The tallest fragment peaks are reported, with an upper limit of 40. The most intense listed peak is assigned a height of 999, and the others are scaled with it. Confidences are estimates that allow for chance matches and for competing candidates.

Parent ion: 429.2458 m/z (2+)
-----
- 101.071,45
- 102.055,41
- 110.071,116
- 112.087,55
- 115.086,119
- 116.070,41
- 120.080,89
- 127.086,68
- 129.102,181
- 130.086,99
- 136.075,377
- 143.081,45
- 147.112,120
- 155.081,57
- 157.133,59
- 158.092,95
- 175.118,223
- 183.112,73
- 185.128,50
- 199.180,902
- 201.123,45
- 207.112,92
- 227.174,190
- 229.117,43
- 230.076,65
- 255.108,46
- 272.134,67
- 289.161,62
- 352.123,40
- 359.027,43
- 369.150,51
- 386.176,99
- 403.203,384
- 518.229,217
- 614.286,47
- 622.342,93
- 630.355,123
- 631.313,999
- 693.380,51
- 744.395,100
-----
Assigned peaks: 175.118 -> y1 +R, 289.161 -> y2 +N, 403.203 -> y3 +N, 518.229 -> y4 +D, 631.313 -> y5 +L, 744.395 -> y6 +I, 227.174 -> b2 +LI, 158.092 -> y1-NH3, 272.134 -> y2-NH3, 386.176 -> y3-NH3, 614.286 -> y5-NH3, 199.180 -> a2, 201.123 -> int LD-CO, 229.117 -> int LD, 230.076 -> int DN, 112.087 -> imm. R-NH3
Shortlist:
#1 LILDNNR	99%
Modifications: none; Molecular formula: C36H64N12O12; Calculated monoisotopic mass: 856.4767 Da; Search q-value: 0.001; Source protein: BMA-SYM-1 (Bma-sym-1, A0A0K0J7D6); Organism: Brugia malayi; Measured neutral mass: 856.477 Da; Residues the ladder does not order: none

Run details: This sample is of Brugia malayi origin. Digestion protease: trypsin. Spectra were acquired by HCD fragmentation; the instrument was Q Exactive.